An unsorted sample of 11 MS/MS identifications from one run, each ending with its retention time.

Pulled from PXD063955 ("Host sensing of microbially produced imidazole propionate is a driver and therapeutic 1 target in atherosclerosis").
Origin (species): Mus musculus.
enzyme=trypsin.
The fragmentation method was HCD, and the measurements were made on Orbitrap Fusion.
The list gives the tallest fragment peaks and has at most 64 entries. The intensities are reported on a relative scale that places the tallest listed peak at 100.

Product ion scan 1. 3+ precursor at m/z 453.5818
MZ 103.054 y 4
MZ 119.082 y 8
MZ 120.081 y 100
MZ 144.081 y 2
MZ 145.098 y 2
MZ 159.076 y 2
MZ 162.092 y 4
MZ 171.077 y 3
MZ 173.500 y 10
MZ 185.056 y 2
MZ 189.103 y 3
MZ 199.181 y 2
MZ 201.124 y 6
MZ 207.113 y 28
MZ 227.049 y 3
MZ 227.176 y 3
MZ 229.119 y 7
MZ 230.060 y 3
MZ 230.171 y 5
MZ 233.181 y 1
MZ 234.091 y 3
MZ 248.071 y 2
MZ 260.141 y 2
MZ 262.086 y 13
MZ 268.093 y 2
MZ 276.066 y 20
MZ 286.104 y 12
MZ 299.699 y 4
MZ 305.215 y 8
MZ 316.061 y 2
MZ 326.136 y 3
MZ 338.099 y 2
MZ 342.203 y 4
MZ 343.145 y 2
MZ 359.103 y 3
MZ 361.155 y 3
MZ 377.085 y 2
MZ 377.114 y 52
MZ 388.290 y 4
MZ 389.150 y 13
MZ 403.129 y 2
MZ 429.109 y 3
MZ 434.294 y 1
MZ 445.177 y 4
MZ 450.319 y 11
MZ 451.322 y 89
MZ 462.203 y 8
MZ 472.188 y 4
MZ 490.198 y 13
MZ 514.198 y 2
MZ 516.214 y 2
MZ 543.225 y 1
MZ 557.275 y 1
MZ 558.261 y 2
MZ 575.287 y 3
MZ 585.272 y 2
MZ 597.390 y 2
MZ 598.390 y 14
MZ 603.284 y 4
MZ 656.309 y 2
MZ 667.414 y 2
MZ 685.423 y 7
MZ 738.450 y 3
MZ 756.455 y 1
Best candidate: TC[Carbamidomethyl]DLLASFK[TMTpro], high
Assigned peaks: 120.081 = imm F; 159.076 = internal AS; 199.181 = internal LL-CO; 201.124 = internal DL-CO; 227.176 = internal LL; 229.119 = internal DL; 234.091 = a2; 248.071 = internal C[Carbamidomethyl]D-CO; 262.086 = b2; 276.066 = internal C[Carbamidomethyl]D; 299.699 = y2(2+); 305.215 = intact tag; 342.203 = internal DLL; 359.103 = b3-H2O; 377.114 = b3; 389.150 = internal C[Carbamidomethyl]DL; 434.294 = y1-NH3; 451.322 = y1; 462.203 = a4; 472.188 = b4-H2O; 490.198 = b4; 575.287 = a5; 585.272 = b5-H2O; 598.390 = y2; 603.284 = b5; 656.309 = b6-H2O; 667.414 = y3-H2O; 685.423 = y3; 738.450 = y4-H2O; 756.455 = y4
Eluted at 154.0 min

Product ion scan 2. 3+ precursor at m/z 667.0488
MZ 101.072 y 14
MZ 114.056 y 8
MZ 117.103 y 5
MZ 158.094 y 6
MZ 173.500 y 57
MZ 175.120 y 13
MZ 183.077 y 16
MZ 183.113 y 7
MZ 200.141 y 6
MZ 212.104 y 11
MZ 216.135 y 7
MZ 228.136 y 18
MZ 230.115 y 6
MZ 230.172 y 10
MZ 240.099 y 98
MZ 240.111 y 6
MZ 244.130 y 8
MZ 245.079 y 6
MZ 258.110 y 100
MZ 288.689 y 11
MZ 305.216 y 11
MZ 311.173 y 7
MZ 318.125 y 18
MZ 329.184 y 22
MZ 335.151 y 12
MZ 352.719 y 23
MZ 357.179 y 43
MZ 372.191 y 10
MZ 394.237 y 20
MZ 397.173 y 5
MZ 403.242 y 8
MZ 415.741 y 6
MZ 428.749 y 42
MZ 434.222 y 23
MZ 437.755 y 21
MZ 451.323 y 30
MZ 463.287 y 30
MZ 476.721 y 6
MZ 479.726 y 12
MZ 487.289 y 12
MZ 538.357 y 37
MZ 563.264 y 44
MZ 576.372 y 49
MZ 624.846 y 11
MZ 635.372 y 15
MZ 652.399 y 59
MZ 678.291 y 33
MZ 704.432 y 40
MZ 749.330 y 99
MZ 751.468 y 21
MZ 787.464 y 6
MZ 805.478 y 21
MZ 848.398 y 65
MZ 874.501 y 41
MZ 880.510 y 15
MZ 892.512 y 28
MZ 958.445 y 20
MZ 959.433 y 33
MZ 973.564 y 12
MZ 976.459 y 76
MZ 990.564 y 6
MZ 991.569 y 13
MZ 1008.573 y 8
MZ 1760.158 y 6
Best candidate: [TMTpro]-GTIQTSVQEVNSK[TMTpro], high
Assigned peaks: 101.072 = imm Q; 305.216 = intact tag; 357.179 = internal VQE; 451.323 = y1; 463.287 = b2; 538.357 = y2; 576.372 = b3; 635.372 = y3-NH3; 652.399 = y3; 704.432 = b4; 751.468 = y4; 787.464 = b5-H2O; 805.478 = b5; 874.501 = b6-H2O; 880.510 = y5; 892.512 = b6; 973.564 = b7-H2O; 990.564 = y6-H2O; 1008.573 = y6
Eluted at 87.8 min

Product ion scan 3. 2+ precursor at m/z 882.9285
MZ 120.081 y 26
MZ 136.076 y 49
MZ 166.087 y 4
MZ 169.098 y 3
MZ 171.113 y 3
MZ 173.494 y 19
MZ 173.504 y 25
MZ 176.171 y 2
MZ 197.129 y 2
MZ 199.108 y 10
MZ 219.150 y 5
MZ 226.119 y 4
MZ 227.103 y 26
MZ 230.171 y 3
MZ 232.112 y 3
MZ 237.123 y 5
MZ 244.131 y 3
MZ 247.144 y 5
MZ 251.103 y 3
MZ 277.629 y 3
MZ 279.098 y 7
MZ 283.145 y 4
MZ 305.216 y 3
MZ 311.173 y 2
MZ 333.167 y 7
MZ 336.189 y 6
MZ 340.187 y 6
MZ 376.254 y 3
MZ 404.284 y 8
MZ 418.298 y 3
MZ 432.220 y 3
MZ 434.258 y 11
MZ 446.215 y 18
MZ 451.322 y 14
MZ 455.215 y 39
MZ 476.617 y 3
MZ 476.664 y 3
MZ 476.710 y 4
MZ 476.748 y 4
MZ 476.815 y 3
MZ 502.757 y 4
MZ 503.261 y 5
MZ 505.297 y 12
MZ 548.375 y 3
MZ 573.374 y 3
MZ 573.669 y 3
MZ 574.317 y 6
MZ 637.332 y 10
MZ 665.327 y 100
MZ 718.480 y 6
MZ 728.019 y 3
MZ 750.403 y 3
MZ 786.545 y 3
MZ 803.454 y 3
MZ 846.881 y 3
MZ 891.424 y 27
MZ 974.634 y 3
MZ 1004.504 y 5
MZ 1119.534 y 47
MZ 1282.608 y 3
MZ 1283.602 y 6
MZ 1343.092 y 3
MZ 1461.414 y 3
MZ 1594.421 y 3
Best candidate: [TMTpro]-EAC[Carbamidomethyl]PELDYFVAF, high
Assigned peaks: 120.081 = imm F; 136.076 = imm Y; 166.087 = y1; 171.113 = internal VA; 199.108 = internal PE-CO; 219.150 = internal FV-CO; 227.103 = internal PE; 237.123 = y2; 247.144 = internal FV; 251.103 = internal DY-CO; 279.098 = internal DY; 305.216 = intact tag; 336.189 = y3; 340.187 = internal PEL; 434.258 = b1; 455.215 = internal PELD; 505.297 = b2; 637.332 = a3; 665.327 = b3; 891.424 = b5; 1004.504 = b6; 1119.534 = b7; 1282.608 = b8
Eluted at 327.1 min

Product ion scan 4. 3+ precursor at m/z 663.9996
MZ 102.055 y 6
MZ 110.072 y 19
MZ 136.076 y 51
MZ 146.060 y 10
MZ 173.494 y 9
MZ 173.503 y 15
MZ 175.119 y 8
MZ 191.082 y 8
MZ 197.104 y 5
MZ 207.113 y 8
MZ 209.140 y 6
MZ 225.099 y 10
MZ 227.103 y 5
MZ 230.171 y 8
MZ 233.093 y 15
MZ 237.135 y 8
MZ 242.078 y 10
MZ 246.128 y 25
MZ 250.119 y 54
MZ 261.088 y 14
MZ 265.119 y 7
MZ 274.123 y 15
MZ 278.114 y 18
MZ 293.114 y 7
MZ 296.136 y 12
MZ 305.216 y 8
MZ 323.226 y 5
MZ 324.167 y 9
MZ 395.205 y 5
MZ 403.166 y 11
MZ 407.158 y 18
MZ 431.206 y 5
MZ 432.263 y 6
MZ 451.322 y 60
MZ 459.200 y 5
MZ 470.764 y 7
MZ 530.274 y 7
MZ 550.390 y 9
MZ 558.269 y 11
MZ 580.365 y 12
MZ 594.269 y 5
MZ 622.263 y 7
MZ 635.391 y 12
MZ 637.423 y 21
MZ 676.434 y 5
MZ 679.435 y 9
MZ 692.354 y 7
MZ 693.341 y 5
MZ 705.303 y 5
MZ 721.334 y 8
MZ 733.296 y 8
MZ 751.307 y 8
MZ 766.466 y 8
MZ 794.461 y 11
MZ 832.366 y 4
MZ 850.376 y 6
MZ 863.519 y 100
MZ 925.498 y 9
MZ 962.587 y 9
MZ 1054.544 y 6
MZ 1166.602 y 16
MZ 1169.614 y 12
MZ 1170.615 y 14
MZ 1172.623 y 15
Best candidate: NYEYYASHVPESVK[TMTpro], high
Assigned peaks: 102.055 = imm E; 110.072 = imm H; 136.076 = imm Y; 197.104 = internal SH-CO; 209.140 = internal HV-CO; 225.099 = internal SH; 227.103 = internal PE; 237.135 = internal HV; 250.119 = a2; 261.088 = b2-NH3; 265.119 = internal YE-CO; 278.114 = b2; 293.114 = internal YE; 296.136 = internal ASH; 305.216 = intact tag; 324.167 = internal SHV; 395.205 = internal ASHV; 407.158 = b3; 432.263 = y5(2+); 451.322 = y1; 459.200 = internal YASH; 550.390 = y2; 637.423 = y3; 766.466 = y4; 863.519 = y5; 962.587 = y6
Eluted at 77.5 min

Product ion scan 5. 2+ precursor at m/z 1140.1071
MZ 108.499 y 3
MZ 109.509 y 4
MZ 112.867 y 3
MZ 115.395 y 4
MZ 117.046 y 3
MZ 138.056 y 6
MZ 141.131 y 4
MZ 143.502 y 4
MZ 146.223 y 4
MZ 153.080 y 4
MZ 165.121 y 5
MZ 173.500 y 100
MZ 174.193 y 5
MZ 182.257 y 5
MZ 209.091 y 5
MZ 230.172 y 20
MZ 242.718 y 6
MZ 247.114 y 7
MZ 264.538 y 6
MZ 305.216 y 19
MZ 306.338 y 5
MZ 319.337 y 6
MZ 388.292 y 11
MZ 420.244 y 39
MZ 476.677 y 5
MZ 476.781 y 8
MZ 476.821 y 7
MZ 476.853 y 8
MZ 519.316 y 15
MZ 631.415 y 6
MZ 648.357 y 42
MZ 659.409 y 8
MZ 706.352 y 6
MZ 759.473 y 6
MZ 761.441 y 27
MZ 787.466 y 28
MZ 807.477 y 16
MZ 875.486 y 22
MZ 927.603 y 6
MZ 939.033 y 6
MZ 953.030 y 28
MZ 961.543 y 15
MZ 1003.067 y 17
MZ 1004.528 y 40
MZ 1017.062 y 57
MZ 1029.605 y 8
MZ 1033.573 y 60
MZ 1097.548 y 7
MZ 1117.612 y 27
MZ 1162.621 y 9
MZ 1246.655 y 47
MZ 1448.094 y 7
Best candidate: [TMTpro]-DVELNELEPEK[TMTpro]QPM, high
Assigned peaks: 247.114 = y2; 305.216 = intact tag; 420.244 = b1; 519.316 = b2; 648.357 = b3; 659.409 = internal PEK[TMTpro]; 761.441 = b4; 787.466 = internal PEK[TMTpro]Q; 807.477 = y4; 875.486 = b5; 953.030 = b11(2+); 1004.528 = b6; 1017.062 = b12(2+); 1033.573 = y6; 1117.612 = b7; 1162.621 = y7; 1246.655 = b8
Eluted at 183.1 min

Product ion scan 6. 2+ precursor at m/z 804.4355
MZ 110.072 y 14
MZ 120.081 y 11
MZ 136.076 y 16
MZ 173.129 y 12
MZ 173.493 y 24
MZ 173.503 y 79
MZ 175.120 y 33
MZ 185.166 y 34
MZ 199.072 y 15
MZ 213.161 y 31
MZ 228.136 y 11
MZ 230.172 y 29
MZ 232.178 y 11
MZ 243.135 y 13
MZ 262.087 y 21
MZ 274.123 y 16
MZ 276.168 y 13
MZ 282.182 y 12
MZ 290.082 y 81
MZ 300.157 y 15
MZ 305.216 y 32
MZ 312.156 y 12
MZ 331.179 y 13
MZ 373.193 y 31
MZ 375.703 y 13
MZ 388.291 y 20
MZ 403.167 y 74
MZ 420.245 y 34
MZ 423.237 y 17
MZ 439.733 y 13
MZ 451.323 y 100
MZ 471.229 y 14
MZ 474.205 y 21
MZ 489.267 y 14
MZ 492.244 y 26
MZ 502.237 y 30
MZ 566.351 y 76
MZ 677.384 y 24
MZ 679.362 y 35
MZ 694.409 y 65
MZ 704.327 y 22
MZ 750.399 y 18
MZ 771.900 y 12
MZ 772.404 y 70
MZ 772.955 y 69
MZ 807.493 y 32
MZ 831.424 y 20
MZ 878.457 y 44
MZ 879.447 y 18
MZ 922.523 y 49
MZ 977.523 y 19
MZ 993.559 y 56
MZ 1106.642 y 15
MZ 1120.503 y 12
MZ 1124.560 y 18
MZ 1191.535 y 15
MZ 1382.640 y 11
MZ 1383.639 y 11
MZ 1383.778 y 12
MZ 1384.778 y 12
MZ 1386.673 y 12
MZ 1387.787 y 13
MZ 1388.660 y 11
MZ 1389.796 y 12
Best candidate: VLC[Carbamidomethyl]ELADLQDK[TMTpro], high
Assigned peaks: 185.166 = a2; 213.161 = b2; 300.157 = internal LAD; 305.216 = intact tag; 373.193 = b3; 403.167 = internal LC[Carbamidomethyl]E; 451.323 = y1; 474.205 = internal C[Carbamidomethyl]ELA; 502.237 = b4; 566.351 = y2; 677.384 = y3-NH3; 694.409 = y3; 807.493 = y4; 922.523 = y5; 993.559 = y6; 1106.642 = y7
Eluted at 132.0 min

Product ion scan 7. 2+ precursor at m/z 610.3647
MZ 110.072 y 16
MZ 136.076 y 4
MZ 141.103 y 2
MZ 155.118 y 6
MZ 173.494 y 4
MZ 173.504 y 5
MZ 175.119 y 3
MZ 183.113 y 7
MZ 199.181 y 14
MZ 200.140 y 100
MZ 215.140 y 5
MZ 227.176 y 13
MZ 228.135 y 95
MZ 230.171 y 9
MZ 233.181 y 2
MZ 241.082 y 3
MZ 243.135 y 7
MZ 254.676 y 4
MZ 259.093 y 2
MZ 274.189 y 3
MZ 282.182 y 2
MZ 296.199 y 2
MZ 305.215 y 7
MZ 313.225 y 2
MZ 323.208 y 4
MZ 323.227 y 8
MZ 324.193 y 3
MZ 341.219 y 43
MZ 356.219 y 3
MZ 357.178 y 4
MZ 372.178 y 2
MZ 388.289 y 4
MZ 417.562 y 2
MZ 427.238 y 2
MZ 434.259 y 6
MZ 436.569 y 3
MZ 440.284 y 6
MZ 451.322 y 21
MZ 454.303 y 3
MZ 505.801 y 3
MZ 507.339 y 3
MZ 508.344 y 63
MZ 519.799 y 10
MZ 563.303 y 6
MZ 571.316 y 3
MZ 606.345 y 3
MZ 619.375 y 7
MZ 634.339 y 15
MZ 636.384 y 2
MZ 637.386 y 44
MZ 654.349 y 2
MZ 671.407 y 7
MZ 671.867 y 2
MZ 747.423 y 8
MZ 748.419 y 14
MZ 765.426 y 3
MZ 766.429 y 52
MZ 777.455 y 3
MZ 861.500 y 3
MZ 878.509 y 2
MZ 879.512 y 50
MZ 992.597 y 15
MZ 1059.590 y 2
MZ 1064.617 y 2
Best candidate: NIILEEGK[TMTpro], high
Assigned peaks: 199.181 = internal II-CO; 200.140 = a2; 215.140 = internal LE-CO; 227.176 = internal II; 228.135 = b2; 241.082 = internal EE-H2O; 243.135 = internal LE; 259.093 = internal EE; 305.215 = intact tag; 313.225 = a3; 323.208 = b3-H2O; 324.193 = b3-NH3; 341.219 = b3; 356.219 = internal ILE; 372.178 = internal LEE; 451.322 = y1; 454.303 = b4; 508.344 = y2; 619.375 = y3-H2O; 637.386 = y3; 748.419 = y4-H2O; 766.429 = y4; 861.500 = y5-H2O; 879.512 = y5; 992.597 = y6
Eluted at 76.4 min

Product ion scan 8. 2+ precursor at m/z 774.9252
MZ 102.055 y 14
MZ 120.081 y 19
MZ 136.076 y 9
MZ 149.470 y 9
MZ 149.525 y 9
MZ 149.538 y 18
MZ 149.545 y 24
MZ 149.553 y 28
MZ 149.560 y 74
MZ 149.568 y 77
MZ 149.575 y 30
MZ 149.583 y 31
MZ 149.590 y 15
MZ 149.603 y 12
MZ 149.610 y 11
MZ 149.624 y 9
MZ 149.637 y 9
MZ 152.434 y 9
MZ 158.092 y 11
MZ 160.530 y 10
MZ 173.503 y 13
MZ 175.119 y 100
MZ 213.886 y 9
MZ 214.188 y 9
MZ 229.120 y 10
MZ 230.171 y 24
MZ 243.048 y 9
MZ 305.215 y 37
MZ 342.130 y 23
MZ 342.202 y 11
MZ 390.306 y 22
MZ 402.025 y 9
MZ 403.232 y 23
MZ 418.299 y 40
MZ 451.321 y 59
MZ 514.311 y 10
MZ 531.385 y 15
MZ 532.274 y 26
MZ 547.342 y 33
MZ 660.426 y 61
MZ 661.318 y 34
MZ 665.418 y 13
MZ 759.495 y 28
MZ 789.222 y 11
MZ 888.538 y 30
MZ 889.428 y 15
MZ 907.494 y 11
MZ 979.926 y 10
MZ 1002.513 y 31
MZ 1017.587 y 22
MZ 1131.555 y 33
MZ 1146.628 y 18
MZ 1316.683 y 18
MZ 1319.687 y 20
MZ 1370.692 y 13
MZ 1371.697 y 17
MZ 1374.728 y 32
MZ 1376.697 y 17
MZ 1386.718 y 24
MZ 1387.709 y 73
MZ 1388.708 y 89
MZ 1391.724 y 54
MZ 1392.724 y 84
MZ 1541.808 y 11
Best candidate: [TMTpro]-IQ[Deamidated]LVEEELDR, high
Assigned peaks: 102.055 = imm E; 158.092 = y1-NH3; 175.119 = y1; 305.215 = intact tag; 342.202 = internal Q[Deamidated]LV; 390.306 = a1; 403.232 = y3; 418.299 = b1; 532.274 = y4; 547.342 = b2; 660.426 = b3; 661.318 = y5; 759.495 = b4; 888.538 = b5; 889.428 = y7; 1002.513 = y8; 1017.587 = b6; 1131.555 = y9; 1146.628 = b7; 1374.728 = b9
Eluted at 213.3 min

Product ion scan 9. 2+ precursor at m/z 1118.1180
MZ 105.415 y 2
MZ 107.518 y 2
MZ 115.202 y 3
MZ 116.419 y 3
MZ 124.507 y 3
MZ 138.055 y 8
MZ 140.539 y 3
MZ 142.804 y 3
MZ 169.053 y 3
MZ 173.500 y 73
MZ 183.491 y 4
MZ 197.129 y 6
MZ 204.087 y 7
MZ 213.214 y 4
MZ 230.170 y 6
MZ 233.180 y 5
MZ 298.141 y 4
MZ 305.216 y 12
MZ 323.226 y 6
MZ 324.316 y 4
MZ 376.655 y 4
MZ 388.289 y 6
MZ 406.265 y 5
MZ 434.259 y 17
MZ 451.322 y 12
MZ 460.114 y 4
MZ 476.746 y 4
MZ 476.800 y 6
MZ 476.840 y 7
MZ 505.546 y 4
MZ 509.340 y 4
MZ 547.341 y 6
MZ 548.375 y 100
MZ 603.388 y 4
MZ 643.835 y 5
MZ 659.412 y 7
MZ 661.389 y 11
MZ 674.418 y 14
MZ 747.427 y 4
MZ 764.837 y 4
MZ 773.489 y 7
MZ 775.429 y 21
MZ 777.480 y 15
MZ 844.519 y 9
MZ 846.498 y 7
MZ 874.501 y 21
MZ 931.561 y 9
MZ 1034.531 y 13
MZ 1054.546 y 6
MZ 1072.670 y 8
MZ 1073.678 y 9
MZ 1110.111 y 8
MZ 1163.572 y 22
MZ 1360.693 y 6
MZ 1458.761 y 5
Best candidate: [TMTpro]-ELNNVC[Carbamidomethyl]EPVVTQPK[TMTpro], high
Assigned peaks: 197.129 = internal PV; 305.216 = intact tag; 406.265 = a1; 434.259 = b1; 451.322 = y1; 547.341 = b2; 548.375 = y2; 659.412 = y3-NH3; 661.389 = b3; 775.429 = b4; 777.480 = y4; 846.498 = a5; 874.501 = b5; 1034.531 = b6; 1072.670 = y7; 1073.678 = y7+i; 1163.572 = b7; 1458.761 = b10
Eluted at 122.1 min

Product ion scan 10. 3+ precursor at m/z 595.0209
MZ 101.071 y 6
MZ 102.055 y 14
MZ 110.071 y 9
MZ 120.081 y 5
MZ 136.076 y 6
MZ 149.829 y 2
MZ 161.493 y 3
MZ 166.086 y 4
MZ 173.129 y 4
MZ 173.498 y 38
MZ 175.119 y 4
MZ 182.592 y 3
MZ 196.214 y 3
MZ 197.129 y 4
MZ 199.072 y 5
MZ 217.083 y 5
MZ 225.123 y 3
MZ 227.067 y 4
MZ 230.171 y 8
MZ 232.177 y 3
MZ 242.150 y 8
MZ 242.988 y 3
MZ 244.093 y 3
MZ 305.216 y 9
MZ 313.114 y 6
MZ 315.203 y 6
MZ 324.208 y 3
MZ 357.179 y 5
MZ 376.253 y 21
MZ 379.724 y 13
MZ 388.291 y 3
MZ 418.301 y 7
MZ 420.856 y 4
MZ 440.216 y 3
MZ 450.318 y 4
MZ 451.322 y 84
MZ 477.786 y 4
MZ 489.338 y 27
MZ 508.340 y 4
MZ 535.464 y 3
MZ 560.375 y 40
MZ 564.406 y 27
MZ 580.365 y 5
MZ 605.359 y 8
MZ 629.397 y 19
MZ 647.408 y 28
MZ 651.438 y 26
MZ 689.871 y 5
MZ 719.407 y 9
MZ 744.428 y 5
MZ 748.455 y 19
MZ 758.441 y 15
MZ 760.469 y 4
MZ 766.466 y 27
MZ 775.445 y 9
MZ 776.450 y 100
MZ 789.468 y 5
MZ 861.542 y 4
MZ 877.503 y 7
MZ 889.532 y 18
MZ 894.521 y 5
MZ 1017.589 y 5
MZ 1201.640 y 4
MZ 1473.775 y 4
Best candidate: [TMTpro]-ALASQ[Deamidated]LQDSLK[TMTpro], high
Assigned peaks: 101.071 = imm Q; 199.072 = internal SQ[Deamidated]-H2O; 217.083 = internal SQ[Deamidated]; 242.150 = internal LQ; 244.093 = internal QD; 305.216 = intact tag; 357.179 = internal LQD; 376.253 = b1; 451.322 = y1; 489.338 = b2; 560.375 = b3; 564.406 = y2; 629.397 = b4-H2O; 647.408 = b4; 651.438 = y3; 748.455 = y4-H2O; 758.441 = b5-H2O; 766.466 = y4; 776.450 = b5; 861.542 = a6; 877.503 = y5-NH3; 889.532 = b6; 894.521 = y5; 1017.589 = b7; 1201.640 = b9-H2O
Eluted at 173.1 min

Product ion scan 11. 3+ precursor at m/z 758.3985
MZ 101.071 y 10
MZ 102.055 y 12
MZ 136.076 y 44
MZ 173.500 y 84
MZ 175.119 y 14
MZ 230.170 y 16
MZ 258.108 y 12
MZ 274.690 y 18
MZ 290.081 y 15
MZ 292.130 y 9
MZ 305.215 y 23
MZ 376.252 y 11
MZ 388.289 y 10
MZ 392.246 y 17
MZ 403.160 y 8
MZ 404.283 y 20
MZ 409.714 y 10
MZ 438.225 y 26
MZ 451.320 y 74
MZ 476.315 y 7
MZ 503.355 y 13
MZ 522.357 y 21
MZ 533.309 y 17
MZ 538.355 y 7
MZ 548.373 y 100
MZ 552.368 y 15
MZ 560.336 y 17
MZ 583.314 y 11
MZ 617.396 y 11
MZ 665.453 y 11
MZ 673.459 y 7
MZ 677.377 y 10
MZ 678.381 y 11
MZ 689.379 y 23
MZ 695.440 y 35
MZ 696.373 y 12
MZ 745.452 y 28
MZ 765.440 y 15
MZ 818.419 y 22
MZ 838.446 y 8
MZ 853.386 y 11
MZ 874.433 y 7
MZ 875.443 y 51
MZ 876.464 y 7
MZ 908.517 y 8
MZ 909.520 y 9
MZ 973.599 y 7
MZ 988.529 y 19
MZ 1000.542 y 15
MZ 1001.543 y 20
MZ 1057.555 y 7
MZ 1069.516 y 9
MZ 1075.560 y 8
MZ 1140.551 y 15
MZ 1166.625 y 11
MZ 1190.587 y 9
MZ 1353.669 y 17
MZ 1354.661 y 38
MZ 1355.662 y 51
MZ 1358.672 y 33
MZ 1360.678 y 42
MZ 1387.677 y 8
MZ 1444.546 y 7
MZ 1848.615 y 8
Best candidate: [TMTpro]-SPAEEGLSDC[Carbamidomethyl]EVFPK[TMTpro], fairly high
Assigned peaks: 102.055 = imm E; 274.690 = y2(2+); 305.215 = intact tag; 392.246 = b1; 451.320 = y1; 548.373 = y2; 560.336 = b3; 689.379 = b4; 695.440 = y3; 818.419 = b5; 875.443 = b6; 988.529 = b7; 1057.555 = b8-H2O; 1075.560 = b8; 1190.587 = b9
Eluted at 157.5 min